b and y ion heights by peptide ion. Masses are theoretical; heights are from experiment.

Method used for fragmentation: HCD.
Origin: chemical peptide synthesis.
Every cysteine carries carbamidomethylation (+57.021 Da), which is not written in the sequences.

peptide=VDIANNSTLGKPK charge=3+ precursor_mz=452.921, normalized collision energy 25
147.113 155 y1
215.103 269 b2
244.166 179 y2
328.187 48 b3
429.282 171 y4
479.769 210 y9++
515.288 456 y10++
542.366 185 y5
557.299 29 b11++
571.830 779 y11++
629.344 999 y12++
643.414 106 y6
730.446 71 y7
844.489 37 y8
958.532 46 y9
1029.569 36 y10

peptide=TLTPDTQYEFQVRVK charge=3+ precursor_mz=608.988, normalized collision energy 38
147.113 146 y1
215.139 999 b2
246.181 48 y2
316.187 127 b3
388.742 52 y6++
402.282 251 y3
453.264 17 y7++
501.351 272 y4
528.266 11 b5
534.795 30 y8++
598.825 21 y9++
629.409 344 y5
649.349 92 y10++
706.862 59 y11++
755.388 184 y12++
776.478 575 y6
805.912 57 y13++
905.520 442 y7
1068.584 524 y8
1196.642 154 y9
1297.690 147 y10
1412.717 143 y11
1509.770 15 y12

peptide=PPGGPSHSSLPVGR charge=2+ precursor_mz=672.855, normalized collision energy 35
175.119 999 y1
195.113 58 b2
232.140 91 y2
252.134 151 b3
309.156 108 b4
426.738 141 y8++
428.262 304 y4
493.241 55 b6
518.780 64 y10++
541.346 66 y5
547.291 270 y11++
575.802 101 y12++
624.328 636 y13++
628.378 202 y6
630.299 101 b7
715.410 450 y7
804.363 52 b9
852.469 146 y8
939.501 70 y9
1150.596 74 y12
1170.590 386 b13
1247.649 188 y13

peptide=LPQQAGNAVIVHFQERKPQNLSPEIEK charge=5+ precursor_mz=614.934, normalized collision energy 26
147.113 65 y1
211.144 43 b2
276.155 39 y2
308.171 52 y5++
339.203 24 b3
351.687 10 y6++
389.239 42 y3
467.261 83 b4
480.272 3 y12+++
518.282 10 y4
538.298 59 b5
577.806 14 y10++
595.320 64 b6
615.335 999 y5
660.681 274 y16+++
688.378 13 b13++
693.704 350 y17+++
702.367 55 y6
709.363 189 b7
714.724 5 b19+++
719.904 12 y12++
731.399 892 y18+++
752.407 14 b14++
752.738 5 b20+++
764.422 238 y19+++
780.400 205 b8
784.426 9 y13++
788.101 74 y20+++
790.433 8 b21+++
815.451 8 y7
819.443 8 b22+++
826.115 23 y21+++
845.122 25 y22+++
848.455 15 y14++
868.801 11 y23+++
879.468 48 b9
894.809 13 b24+++
921.989 36 y15++
929.494 4 y8
959.026 10 b17++
990.518 20 y16++
992.552 10 b10
1040.053 7 y17++

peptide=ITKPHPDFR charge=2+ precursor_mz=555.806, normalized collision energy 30
175.119 67 y1
215.139 61 b2
322.187 518 y2
336.167 46 y5++
343.234 10 b3
384.693 148 y6++
448.741 196 y7++
499.264 77 y8++
534.267 217 y4
577.346 40 b5
671.326 90 y5
768.379 999 y6
789.425 162 b7
896.474 84 y7

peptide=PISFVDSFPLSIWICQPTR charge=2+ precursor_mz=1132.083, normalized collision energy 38
175.119 273 y1
211.144 706 b2
298.176 999 b3
373.219 322 y3
445.245 202 b4
501.278 63 y4
544.313 66 b5
659.340 61 b6
661.309 266 y5
774.393 163 y6
960.472 296 y7
1073.556 119 y8
1160.588 158 y9
1273.672 61 y10
1370.725 713 y11
1604.825 74 y13

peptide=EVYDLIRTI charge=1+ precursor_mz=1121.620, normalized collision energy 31
229.118 85 b2
233.150 26 y2
389.251 58 y3
392.182 93 b3
502.335 115 y4
507.209 292 b4
615.419 999 y5
620.293 211 b5
730.446 40 y6
733.377 79 b6
889.478 274 b7
990.525 111 b8
992.578 171 y8

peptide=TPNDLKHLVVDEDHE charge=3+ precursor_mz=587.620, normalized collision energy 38
148.060 521 y1
199.108 255 b2
285.119 999 y2
400.146 398 y3
403.711 87 b7++
428.178 188 b4
460.253 83 b8++
509.788 68 b9++
529.189 230 y4
541.262 55 b5
546.751 191 y9++
610.799 73 y10++
616.835 184 b11++
644.216 371 y5
669.357 87 b6
724.854 79 y12++
738.870 729 b13++
743.284 772 y6
781.876 196 y13++
842.353 619 y7
955.437 352 y8
1092.496 251 y9

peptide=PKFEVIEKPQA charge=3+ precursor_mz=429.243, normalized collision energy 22
226.155 39 b2
251.637 14 b4++
286.656 13 y5++
301.171 306 b5++
315.166 216 y3
343.198 254 y6++
357.713 161 b6++
373.223 10 b3
392.732 15 y7++
422.234 38 b7++
443.261 135 y4
486.282 13 b8++
502.266 93 b4
530.787 7 y9++
534.808 10 b9++
572.304 999 y5
594.835 52 y10++
598.837 112 b10++
601.334 481 b5
685.388 362 y6
714.419 45 b6
784.456 23 y7
843.461 17 b7
971.556 5 b8

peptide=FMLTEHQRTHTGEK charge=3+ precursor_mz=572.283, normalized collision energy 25
147.113 17 y1
279.116 150 b2
333.177 6 y3
392.200 18 b3
434.225 7 y4
478.749 20 y8++
493.248 7 b4
522.258 8 b8++
547.279 58 y9++
572.782 156 b9++
611.800 53 y10++
622.291 3 b5
641.311 4 b10++
662.324 300 y11++
672.331 4 y6
718.866 999 y12++
784.386 211 y13++